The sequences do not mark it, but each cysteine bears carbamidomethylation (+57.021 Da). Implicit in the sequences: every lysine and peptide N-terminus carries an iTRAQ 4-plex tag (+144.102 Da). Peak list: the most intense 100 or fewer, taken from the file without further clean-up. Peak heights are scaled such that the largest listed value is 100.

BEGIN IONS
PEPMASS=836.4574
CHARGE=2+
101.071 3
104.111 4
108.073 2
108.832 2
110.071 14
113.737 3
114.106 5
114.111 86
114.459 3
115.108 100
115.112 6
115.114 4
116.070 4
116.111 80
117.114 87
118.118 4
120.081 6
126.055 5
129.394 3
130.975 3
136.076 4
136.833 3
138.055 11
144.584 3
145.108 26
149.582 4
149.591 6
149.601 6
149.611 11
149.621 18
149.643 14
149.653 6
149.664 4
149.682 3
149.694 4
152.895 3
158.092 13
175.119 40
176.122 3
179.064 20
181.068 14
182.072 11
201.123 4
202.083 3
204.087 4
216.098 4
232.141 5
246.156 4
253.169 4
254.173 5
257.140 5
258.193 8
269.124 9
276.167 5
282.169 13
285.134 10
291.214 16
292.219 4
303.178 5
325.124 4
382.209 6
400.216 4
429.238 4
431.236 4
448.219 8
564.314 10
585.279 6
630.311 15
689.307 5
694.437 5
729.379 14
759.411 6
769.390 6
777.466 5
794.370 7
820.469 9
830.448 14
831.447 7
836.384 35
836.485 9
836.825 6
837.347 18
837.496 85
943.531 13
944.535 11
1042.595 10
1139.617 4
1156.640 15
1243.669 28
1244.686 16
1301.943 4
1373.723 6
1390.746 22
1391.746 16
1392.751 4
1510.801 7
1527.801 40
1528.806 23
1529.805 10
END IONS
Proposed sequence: HFSNVLAQSIQAGR
Reliability: 99%
Also possible: -
Molecular formula: C70[13C]3H118N23[15N]O21 | Explained intensity: 57% | Bonds covered: 11 of 13 | Protein: Mitochondrial pyruvate carrier (Gm4984, A0ABJ3HKL2) | Position in protein: 86-99 | Precursor neutral mass: 1670.900 Da | Specificity: one end was not made by the enzyme
Peak labels:
175.119	y1
232.141	y2
303.178	y3
431.236	y4
759.411	y7
830.448	y8
943.531	y9
1042.595	y10
1156.640	y11
1243.669	y12
1390.746	y13
282.169	b1
429.238	b2
630.311	b4
729.379	b5
158.092	y1-NH3
1139.617	y11-NH3
1373.723	y13-NH3
254.173	a1
201.123	int SI
202.083	int SN
216.098	int QS
400.216	int LAQS
448.219	int FSNV
101.071	Imm-Q
110.071	Imm-H
120.081	Imm-F
145.108	cleaved tag
114.106	reporter
114.111	reporter
115.108	reporter
115.112	reporter
115.114	reporter
116.111	reporter
117.114	reporter
118.118	reporter M+1
176.122	y1 M+1
831.447	y8 M+1
944.535	y9 M+1
1391.746	y13 M+1
1392.751	y13 M+2

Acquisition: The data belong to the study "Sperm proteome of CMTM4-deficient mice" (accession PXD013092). Origin (species): Mus musculus. Proteins were cut into peptides with trypsin. Instrument for these spectra: Q Exactive.